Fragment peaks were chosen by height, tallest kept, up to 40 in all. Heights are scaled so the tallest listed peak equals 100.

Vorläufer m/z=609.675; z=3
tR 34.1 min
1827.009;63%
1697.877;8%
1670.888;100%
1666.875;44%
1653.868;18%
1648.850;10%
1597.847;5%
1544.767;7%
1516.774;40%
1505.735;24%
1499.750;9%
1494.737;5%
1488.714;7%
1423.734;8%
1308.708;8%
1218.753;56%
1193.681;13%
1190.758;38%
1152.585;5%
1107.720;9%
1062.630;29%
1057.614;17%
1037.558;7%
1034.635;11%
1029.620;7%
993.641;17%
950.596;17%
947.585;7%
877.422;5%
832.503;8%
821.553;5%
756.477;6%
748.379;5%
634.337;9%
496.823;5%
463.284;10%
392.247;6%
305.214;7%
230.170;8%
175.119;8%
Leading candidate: (tmtpro)-EANEETERLK(tmtpro) - low
Neutral mass: 1826.003 Da
Ion assignments:
1827.009;63% "parent"
1697.877;8% "unknown"
1670.888;100% "unknown"
1666.875;44% "unknown"
1653.868;18% "unknown"
1648.850;10% "unknown"
1597.847;5% "unknown"
1544.767;7% "unknown"
1516.774;40% "unknown"
1505.735;24% "unknown"
1499.750;9% "unknown"
1494.737;5% "unknown"
1488.714;7% "unknown"
1423.734;8% "unknown"
1308.708;8% "unknown"
1218.753;56% "unknown"
1193.681;13% "unknown"
1190.758;38% "unknown"
1152.585;5% "unknown"
1107.720;9% "unknown"
1062.630;29% "y6-17"
1057.614;17% "unknown"
1037.558;7% "unknown"
1034.635;11% "unknown"
1029.620;7% "unknown"
993.641;17% "unknown"
950.596;17% "y5"
947.585;7% "unknown"
877.422;5% "b5"
832.503;8% "unknown"
821.553;5% "unknown"
756.477;6% "unknown"
748.379;5% "b4"
634.337;9% "unknown"
496.823;5% "unknown"
463.284;10% "unknown"
392.247;6% "unknown"
305.214;7% "whole tag"
230.170;8% "unknown"
175.119;8% "unknown"

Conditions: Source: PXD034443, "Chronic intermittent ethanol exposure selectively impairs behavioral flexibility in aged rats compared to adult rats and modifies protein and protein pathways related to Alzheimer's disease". Sample species: Rattus norvegicus. Conditions of this sample: material: hippocampus; time: young adult (8 weeks old at start); tmt mix: ethanol gavage and water gavage rats; fraction: 14. Enzyme: trypsin. Note that the instrument was Q Exactive HF.